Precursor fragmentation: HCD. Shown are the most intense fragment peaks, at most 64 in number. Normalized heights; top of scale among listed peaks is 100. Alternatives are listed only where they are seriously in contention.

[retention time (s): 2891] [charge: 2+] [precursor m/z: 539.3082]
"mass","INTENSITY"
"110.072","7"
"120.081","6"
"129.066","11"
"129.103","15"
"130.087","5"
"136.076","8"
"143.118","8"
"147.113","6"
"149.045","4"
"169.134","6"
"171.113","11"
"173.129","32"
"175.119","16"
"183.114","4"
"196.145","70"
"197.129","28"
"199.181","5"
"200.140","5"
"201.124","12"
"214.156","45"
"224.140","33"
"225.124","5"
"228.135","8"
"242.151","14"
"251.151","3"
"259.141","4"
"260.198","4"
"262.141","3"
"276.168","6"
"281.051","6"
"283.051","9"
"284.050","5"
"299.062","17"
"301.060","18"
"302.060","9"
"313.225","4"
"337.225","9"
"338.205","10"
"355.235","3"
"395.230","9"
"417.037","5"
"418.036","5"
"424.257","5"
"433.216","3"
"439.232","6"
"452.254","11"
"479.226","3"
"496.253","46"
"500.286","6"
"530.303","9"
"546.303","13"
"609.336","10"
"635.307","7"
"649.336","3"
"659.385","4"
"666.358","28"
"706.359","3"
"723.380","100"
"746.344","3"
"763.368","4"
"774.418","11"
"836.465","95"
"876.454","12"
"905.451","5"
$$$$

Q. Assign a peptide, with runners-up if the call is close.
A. QILGGLGYTR
Match confidence: 99%
Could also be: n/a

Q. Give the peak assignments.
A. 175.119 -> y1 +R, 276.168 -> y2 +T, 439.232 -> y3 +Y, 496.253 -> y4 +G, 609.336 -> y5 +L, 666.358 -> y6 +G, 723.380 -> y7 +G, 836.465 -> y8 +L, 242.151 -> b2 +QI, 355.235 -> b3 +L, 259.141 -> y2-NH3, 479.226 -> y4-NH3, 649.336 -> y6-NH3, 706.359 -> y7-NH3, 224.140 -> b2-H2O, 225.124 -> b2-NH3, 337.225 -> b3-H2O, 338.205 -> b3-NH3, 395.230 -> b4-NH3, 452.254 -> b5-NH3, 214.156 -> a2, 530.303 -> prec-H2O++, 143.118 -> int(LG-CO), 171.113 -> int(LG), 228.135 -> int(LGG), 136.076 -> immonium Y

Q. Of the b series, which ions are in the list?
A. b2 and b3.

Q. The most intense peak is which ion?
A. The peak at m/z 723.380 is the ion y7, which here means the last 7 residues (GGLGYTR), charge 1+.

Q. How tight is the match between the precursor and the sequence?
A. Error in ppm: +3.7 (calculated m/z 539.3062).